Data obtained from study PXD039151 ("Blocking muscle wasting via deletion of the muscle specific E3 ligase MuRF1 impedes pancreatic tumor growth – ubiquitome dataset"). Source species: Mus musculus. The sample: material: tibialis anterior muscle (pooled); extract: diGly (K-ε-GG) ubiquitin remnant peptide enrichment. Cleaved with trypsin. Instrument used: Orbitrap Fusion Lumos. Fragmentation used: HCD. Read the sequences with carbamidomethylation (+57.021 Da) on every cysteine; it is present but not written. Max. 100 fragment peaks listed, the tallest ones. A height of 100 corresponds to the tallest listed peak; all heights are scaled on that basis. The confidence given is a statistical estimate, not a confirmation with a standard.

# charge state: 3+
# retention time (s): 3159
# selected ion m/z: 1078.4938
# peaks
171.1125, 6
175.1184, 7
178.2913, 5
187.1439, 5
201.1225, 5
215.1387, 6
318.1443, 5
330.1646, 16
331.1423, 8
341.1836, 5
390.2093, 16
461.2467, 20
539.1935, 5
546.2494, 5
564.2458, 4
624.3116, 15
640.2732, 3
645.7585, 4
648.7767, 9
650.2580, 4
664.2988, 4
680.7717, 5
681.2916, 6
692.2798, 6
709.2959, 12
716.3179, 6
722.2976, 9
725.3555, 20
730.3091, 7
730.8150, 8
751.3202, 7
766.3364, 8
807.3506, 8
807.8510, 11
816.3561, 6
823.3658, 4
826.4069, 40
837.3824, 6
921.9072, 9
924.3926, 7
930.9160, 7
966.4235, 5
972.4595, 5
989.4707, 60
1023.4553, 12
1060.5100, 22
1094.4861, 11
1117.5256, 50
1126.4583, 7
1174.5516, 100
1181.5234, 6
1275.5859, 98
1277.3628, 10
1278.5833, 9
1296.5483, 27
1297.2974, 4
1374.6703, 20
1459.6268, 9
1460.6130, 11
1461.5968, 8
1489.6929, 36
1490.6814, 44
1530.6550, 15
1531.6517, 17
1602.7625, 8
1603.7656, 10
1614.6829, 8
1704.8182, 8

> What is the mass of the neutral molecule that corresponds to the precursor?
Subtract 1.00728 from the m/z and multiply the result by 3: 3232.460 Da.

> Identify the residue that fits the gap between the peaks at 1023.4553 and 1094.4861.
The separation is 71.0308, consistent with alanine (A) at residue mass 71.0371.

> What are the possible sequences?
1. AVCTNYKGEASDYATLDVTGGAYTTYASQR [very strong]

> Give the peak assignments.
* 175.1184 = y1 +R
* 390.2093 = y3 +SQ
* 461.2467 = y4 +A
* 624.3116 = y5 +Y
* 725.3555 = y6 +T
* 826.4069 = y7 +T
* 989.4707 = y8 +Y
* 1060.5100 = y9 +A
* 1117.5256 = y10 +G
* 1174.5516 = y11 +G
* 1275.5859 = y12 +T
* 1374.6703 = y13 +V
* 1489.6929 = y14 +D
* 1602.7625 = y15 +L
* 171.1125 = b2 +AV
* 331.1423 = b3 +C
* 709.2959 = b6 +TNY
* 837.3824 = b7 +K
* 1023.4553 = b9 +GE
* 1094.4861 = b10 +A
* 1181.5234 = b11 +S
* 1296.5483 = b12 +D
* 648.7767 = b12 2+
* 1459.6268 = b13 +Y
* 730.3091 = b13 2+
* 1530.6550 = b14 +A
* 816.3561 = b15 2+ +T
* 692.2798 = b6-NH3
* 640.2732 = b12-NH3 2+
* 1614.6829 = b15-NH3
* 807.3506 = b15-H2O 2+
* 807.8510 = b15-NH3 2+
* 921.9072 = b17-NH3 2+
* 187.1439 = internal-TL-CO
* 201.1225 = internal-VT
* 215.1387 = internal-TL
* 330.1646 = internal-TLD
* 539.1935 = internal-CTNY
* 730.8150 = b13 2+ isotope
* 1531.6517 = b14 isotope
* 1603.7656 = y15 isotope

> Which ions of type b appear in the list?
b2, b3, b6, b7, b9, b10, b11, b12, b13, b14 and b15.

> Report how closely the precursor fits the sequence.
The expected m/z is 1078.4946, making the error -0.7 ppm.